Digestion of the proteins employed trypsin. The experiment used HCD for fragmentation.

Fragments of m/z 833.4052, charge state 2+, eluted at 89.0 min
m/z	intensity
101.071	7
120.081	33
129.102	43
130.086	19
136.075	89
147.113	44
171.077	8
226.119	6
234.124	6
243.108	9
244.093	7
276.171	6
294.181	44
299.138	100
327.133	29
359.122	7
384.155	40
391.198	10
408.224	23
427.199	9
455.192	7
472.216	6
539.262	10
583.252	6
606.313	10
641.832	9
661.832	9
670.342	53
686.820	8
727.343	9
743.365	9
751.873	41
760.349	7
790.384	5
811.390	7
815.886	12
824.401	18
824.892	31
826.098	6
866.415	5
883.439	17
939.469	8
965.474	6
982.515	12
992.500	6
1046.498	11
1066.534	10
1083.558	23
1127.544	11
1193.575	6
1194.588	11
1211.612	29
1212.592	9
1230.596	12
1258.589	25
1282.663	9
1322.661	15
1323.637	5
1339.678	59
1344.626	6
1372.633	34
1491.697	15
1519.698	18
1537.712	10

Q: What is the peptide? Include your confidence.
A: YYGAQTVRSTMNFK, very high

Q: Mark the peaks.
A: y1 147.113 | y2 294.181 | y3 408.224 | y4 539.262 | y6 727.343 | y7 883.439 | y8 982.515 | y9 1083.558 | y10 1211.612 | y10++ 606.313 | y11 1282.663 | y11++ 641.832 | y12 1339.678 | y12++ 670.342 | y13++ 751.873 | b2 327.133 | b3 384.155 | b4 455.192 | b5 583.252 | b8 939.469 | b10 1127.544 | b11 1258.589 | b12 1372.633 | b12++ 686.820 | b13 1519.698 | b13++ 760.349 | y1-H2O 129.102 | y1-NH3 130.086 | y2-H2O 276.171 | y3-NH3 391.198 | y7-NH3 866.415 | y9-NH3 1066.534 | y10-NH3 1194.588 | y12-NH3 1322.661 | y12-NH3++ 661.832 | y13-NH3++ 743.365 | a2 299.138 | a4 427.199 | a11 1230.596 | a12 1344.626 | a13 1491.697 | precursor-H2O++ 824.401 | precursor-NH3++ 824.892 | Imm-Q 101.071 | Imm-F 120.081 | Imm-Y 136.075

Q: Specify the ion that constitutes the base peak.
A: m/z 299.138 is assigned as a2, that is, the first 2 residues (YY), charge 1+, minus CO.

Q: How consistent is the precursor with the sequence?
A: theoretical_mz=833.4063; error=-1.3 ppm.

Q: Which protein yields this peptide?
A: Fumarate hydratase, mitochondrial (FH, P07954), residues 67 to 80.

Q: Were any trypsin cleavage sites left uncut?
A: Missed after R8; count 1.